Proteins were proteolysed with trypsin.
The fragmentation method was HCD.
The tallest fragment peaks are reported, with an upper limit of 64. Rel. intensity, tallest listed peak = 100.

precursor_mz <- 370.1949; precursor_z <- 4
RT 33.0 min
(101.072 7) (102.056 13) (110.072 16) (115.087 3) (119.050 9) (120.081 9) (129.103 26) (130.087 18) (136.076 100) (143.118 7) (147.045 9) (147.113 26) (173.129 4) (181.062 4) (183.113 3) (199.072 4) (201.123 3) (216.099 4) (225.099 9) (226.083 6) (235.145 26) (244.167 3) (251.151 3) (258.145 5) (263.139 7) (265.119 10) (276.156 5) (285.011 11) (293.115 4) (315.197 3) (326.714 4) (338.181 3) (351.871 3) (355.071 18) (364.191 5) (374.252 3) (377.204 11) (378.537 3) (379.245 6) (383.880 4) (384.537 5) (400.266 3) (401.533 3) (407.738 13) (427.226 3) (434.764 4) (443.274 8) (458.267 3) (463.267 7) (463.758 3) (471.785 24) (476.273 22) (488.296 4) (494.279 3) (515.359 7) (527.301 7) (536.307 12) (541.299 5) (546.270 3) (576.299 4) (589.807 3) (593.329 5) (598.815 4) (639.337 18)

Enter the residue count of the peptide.
Length: 12 residues.

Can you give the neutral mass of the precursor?
1476.750 Da. Working: subtract the proton mass 1.00728 from the m/z, then multiply by 4.

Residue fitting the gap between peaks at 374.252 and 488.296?
The step is 114.044; asparagine (N) has residue mass 114.043 and matches it.

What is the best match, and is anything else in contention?
- YENEGQRINARK (firm, 99%)

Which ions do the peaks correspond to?
imm(Y) = 136.076, y1-18 = 129.103, y1 = 147.113, y8^2+ = 471.785, y1-17 = 130.087, imm(E) = 102.056, y9^2+ = 536.307, a2 = 265.119, y7^2+ = 443.274, imm(Q) = 101.072, y8-17^2+ = 463.267, y9-18^2+ = 527.301, y6^2+ = 379.245, y10^2+ = 593.329, y4 = 488.296, y7-17^2+ = 434.764, b2 = 293.115, y3 = 374.252

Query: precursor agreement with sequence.
With a calculated m/z of 370.1931, the error comes to +4.8 ppm.

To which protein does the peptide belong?
SH3 domain-containing YSC84-like protein 1 (SH3YL1, Q96HL8), residues 214 to 225.